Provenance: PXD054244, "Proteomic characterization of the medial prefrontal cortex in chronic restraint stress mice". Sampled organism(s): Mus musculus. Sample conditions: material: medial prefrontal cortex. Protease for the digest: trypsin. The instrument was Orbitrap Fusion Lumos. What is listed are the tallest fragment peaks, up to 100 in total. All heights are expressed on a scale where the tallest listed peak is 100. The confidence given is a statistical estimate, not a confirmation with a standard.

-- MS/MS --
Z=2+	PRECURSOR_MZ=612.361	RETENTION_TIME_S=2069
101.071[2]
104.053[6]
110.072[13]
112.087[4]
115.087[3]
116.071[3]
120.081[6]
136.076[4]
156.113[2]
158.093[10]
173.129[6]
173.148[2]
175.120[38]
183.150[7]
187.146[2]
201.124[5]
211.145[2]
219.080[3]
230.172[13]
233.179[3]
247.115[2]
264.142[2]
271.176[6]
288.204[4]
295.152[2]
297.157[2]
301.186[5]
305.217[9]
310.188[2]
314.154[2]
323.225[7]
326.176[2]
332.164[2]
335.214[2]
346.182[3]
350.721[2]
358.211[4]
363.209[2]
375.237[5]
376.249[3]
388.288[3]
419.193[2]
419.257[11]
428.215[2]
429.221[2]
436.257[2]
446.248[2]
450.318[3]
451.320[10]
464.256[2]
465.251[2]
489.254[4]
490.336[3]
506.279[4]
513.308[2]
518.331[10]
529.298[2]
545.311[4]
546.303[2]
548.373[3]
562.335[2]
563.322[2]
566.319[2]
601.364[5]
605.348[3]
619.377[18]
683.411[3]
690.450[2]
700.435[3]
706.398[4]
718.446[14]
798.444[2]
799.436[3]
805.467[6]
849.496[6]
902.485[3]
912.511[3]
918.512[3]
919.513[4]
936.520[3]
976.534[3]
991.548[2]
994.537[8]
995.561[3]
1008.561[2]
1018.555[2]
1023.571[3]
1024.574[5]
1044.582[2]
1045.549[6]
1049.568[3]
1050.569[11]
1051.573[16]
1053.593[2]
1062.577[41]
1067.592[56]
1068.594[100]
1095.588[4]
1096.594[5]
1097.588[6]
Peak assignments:
ion	m/z
y1 +R	175.120
y2 +L	288.204
y3 +S	375.237
y4 +M	506.279
y5 +V	605.348
y6 +T	706.398
y7 +V	805.467
b1 +[+304.2071]-N	419.257
b2 +V	518.331
b3 +T	619.377
b4 +V	718.446
b5 +M	849.496
b6 +S	936.520
y1-NH3	158.093
y2-NH3	271.176
y3-NH3	358.211
y4-NH3	489.254
b3-H2O	601.364
b4-H2O	700.435
b6-H2O	918.512
a2	490.336
a4	690.450
internal TVM-H2O	314.154
internal TVM	332.164
Imm-M	104.053
Imm-R-NH3	112.087
cleaved tag	305.217
Leading candidate: [+304.2071]-NVTVMSLR
Confidence: 99%
Modified residues: a TMTpro tag on the N-terminus | Chemical formula: C46[13C]7H95N13[15N]2O15S | Intensity explained: 29% | Bonds covered: 7 of 7 | Protein match: Leucine-rich repeat-containing protein 7 (Lrrc7, Q80TE7) | Protein positions: 346-353 | Taxon: Mus musculus | Neutral mass: 1222.707 Da | Residues the ladder does not order: none